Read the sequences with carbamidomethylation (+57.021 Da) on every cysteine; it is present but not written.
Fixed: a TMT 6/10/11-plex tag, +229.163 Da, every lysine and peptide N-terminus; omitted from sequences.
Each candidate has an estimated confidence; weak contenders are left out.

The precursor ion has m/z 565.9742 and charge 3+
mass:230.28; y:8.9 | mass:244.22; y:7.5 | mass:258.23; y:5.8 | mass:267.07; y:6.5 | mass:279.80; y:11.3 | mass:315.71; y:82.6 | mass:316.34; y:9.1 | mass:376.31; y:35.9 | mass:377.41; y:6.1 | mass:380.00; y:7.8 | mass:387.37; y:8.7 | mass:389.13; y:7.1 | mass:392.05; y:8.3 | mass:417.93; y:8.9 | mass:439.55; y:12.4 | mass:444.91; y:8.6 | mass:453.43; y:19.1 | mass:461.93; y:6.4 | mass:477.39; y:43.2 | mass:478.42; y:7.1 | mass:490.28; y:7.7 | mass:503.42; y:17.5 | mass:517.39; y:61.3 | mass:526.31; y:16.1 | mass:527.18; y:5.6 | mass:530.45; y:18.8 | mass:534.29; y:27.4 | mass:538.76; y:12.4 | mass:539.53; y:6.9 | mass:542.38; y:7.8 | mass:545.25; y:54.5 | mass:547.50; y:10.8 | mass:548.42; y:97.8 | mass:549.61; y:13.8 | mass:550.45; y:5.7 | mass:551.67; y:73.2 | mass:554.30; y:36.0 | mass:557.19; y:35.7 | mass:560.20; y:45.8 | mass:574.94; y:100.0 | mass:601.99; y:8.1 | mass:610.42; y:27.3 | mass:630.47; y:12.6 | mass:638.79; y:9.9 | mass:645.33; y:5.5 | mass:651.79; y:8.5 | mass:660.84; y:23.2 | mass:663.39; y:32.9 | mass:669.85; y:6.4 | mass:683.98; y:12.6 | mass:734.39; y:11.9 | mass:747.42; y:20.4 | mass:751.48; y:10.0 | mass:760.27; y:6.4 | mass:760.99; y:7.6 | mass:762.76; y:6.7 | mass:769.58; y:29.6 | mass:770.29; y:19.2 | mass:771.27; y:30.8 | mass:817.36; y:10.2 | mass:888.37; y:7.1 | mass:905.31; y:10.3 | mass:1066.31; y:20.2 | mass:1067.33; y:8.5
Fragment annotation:
376.31 → y1 +K
477.39 → y2 +T
548.42 → y3 +A
663.39 → y4 +D
258.23 → b2^2+ +RE
630.47 → b3 +D
315.71 → b3^2+
417.93 → b5^2+ +FG
453.43 → b6^2+ +A
517.39 → b7^2+ +Q
574.94 → b8^2+ +D
610.42 → b9^2+ +A
660.84 → b10^2+ +T
530.45 → y3-H2O
645.33 → y4-H2O
387.37 → y5-H2O^2+
888.37 → b6-NH3
560.20 → prec-H2O^3+
377.41 → y1 isotope
478.42 → y2 isotope
549.61 → y3 isotope
Plausible peptides: {"REDFGAQDATK": "high, 99%"}
Formula: C67[13C]8H120N18[15N]2O24; Precursor mass error: +0.8 ppm; Explained intensity: 51%; Bonds covered: 8 of 10; Taxon: Homo sapiens; Residues the ladder does not order: R1-E2, F4-G5

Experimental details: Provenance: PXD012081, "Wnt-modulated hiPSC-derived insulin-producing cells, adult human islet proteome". Sample from Homo sapiens. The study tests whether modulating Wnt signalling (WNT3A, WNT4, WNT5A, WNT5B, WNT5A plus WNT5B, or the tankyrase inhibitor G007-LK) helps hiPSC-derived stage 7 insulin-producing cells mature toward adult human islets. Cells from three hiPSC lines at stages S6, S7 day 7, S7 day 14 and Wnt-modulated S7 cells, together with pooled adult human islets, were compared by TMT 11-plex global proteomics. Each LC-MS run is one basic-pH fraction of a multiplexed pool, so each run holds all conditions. Sample details: run type: fraction series; material: hiPSC-derived pancreatic endocrine cells and adult pancreatic islets (mixed in TMT pool); extract: basic pH reversed-phase peptide fraction. Protease for the digest: trypsin. Mass spectrometer: Orbitrap Fusion. Fragmentation method: CID. Fragment masses are of low resolution, good to about 0.5 m/z.